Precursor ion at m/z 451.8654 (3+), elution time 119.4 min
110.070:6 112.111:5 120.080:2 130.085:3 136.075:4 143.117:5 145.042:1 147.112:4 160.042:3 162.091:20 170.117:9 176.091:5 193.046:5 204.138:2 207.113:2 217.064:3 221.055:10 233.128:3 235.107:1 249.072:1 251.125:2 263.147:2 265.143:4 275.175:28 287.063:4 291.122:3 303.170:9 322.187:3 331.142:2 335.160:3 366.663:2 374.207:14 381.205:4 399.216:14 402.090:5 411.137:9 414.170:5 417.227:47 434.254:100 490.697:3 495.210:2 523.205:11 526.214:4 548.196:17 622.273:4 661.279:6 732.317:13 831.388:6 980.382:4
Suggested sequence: [+26.0157]-IYAC[+45.9877]VAIHC[+45.9877]DK (confidence 90%)
Calculated monoisotopic mass: 1352.5749 Da
Share of listed intensity explained: 39%
Protein: Piwi domain-containing protein (HPBE_LOCUS10154, A0A183FQV4)
Species: Heligmosomoides polygyrus
Observed mass: 1352.574 Da
Order not fixed by the main ion series: I1-Y2, C9-D10
Ion assignments: 110.070: imm. H, 112.111: a1, 130.085: y1-NH3, 136.075: imm. Y, 147.112: y1, 275.175: a2, 303.170: b2, 322.187: int(AIH), 331.142: y5++, 366.663: y6++, 374.207: b3, 402.090: int(HC[+45.9877]D), 411.137: y3, 490.697: y8++, 495.210: a4, 523.205: b4, 526.214: y9++, 548.196: y4, 622.273: b5, 661.279: y5, 732.317: y6, 831.388: y7, 980.382: y8

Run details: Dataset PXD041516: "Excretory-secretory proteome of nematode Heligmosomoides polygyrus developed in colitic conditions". Species of origin: Heligmosomoides polygyrus bakeri. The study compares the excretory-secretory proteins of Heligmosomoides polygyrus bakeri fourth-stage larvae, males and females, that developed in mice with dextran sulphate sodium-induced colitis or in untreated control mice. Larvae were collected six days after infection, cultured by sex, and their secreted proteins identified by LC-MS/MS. Sample details: material: excretory-secretory products; time: L4 stage (6 days post infection). Peptides were produced with trypsin as the protease. Recorded on LTQ Orbitrap Elite.